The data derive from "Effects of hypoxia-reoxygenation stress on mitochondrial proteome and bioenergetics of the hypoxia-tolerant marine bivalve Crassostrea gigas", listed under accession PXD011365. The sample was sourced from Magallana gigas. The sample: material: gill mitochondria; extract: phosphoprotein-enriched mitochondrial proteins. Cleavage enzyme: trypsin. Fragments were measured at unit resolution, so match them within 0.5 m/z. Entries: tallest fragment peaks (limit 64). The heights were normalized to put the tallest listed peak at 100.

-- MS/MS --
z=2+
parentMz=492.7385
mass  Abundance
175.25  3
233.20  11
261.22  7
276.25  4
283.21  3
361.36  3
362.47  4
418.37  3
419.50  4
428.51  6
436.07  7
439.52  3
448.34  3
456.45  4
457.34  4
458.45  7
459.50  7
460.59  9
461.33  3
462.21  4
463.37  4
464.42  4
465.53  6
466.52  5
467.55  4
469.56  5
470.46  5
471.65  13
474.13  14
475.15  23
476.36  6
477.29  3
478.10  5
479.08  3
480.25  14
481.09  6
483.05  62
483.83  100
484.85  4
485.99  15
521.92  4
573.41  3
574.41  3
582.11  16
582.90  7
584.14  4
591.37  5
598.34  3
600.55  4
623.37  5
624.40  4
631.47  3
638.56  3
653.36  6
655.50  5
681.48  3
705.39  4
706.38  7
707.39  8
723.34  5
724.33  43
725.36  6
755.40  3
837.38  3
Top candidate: FLTM[Oxidation]EAEK
Certainty: very high
Modifications: oxidation on M4 | Precursor mass error: -1.0 ppm | Matched intensity: 35% | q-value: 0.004 | Neutral mass: 983.462 Da | Residues whose order the peaks leave open: M4-A6, E7-K8
Fragment annotation: 233.20 (a2), 261.22 (b2), 276.25 (y2), 483.83 (parent-H2O 2+), 623.37 (y5), 706.38 (y6-H2O), 707.39 (y6-NH3), 724.33 (y6), 725.36 (y6 isotope), 837.38 (y7)